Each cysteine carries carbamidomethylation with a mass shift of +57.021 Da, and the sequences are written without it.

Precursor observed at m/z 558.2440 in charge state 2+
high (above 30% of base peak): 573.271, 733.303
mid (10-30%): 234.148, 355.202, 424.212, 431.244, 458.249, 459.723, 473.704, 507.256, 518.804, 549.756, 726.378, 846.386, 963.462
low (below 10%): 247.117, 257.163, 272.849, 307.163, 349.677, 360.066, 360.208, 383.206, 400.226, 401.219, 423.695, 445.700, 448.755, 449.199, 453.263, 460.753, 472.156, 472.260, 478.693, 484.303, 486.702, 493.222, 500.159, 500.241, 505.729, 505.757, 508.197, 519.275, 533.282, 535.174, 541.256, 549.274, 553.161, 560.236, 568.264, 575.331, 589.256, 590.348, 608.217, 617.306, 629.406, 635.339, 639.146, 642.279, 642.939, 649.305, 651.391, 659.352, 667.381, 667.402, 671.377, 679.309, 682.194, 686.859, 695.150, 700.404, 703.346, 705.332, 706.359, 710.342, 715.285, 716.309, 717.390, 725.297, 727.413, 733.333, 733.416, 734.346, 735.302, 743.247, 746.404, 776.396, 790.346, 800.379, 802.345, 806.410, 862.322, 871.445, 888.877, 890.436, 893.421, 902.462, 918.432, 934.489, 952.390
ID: [-17.0265]-QSALCDSHSK
Match confidence: 0.90
Modifications: cyclisation to pyroglutamate on the N-terminus; Formula: C44H70N14O18S; Precursor mass error: +1.9 ppm; Matched intensity: 24%; Cleavages seen: 4 of 9; Precursor neutral mass: 1114.473 Da; Order not shown by the fragments: Q1-A3, D6-H8, S9-K10
Annotated peaks:
y2: 234.148
y7++: 423.695
internal CDSH: 500.159
y5: 573.271
y6: 733.303
y7: 846.386

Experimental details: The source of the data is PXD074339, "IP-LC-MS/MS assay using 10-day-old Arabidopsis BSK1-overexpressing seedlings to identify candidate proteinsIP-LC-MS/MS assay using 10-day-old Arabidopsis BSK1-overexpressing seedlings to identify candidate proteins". The specimen is from Arabidopsis thaliana. Cleavage enzyme: trypsin. Spectra were recorded on timsTOF Pro using CID fragmentation.